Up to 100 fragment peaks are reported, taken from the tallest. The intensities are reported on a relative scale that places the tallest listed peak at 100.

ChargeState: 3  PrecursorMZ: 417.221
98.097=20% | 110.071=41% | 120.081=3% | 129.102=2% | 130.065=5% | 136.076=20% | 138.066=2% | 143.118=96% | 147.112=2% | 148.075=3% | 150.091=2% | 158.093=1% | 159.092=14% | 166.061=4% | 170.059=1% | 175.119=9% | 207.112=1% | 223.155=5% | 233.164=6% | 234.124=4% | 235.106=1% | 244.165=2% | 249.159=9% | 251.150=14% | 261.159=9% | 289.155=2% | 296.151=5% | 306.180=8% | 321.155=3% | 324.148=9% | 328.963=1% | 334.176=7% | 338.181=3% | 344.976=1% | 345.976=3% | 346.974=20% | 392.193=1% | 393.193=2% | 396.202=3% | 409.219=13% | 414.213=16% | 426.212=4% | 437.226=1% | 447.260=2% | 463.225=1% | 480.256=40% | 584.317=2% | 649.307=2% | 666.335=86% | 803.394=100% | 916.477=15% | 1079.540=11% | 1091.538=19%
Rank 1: [+57.0215]-IYLHWAAYR
Match confidence: probable, 85%
Mods: carbamidomethylation on the N-terminus | Elemental formula: C61H84N16O13 | Calculated monoisotopic mass: 1248.6404 Da | Explained intensity: 78% | Bonds covered: 8 of 8 | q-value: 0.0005 | Species: Flavobacterium johnsoniae
Ion assignments:
110.071	H immonium
136.076	Y immonium
143.118	a1
158.093	y1-NH3
159.092	W immonium
175.119	y1
207.112	internal-AY-CO
223.155	internal-LH-CO
235.106	internal-AY
251.150	internal-LH
306.180	a2
321.155	y2-NH3
334.176	b2
338.181	y2
392.193	y3-NH3
409.219	y3
414.213	internal-YLH
437.226	internal-LHW
447.260	b3
463.225	y4-NH3
480.256	y4
584.317	b4
649.307	y5-NH3
666.335	y5
803.394	y6
916.477	y7
1079.540	y8

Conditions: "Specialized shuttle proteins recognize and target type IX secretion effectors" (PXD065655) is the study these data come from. Sample organism: Flavobacterium johnsoniae. Sample conditions: strain: CJ1827 (streptomycin-resistant derivative of ATCC 17061); material: cell lysate; medium: Casitone Yeast Extract (CYE); extract: anti-GFP co-immunoprecipitation after DSSO cross-linking. Digest: trypsin. The measurements were made on Q Exactive Plus. These are deconvoluted peaks, so an ion of higher charge, the precursor included, can appear at its 1+ m/z.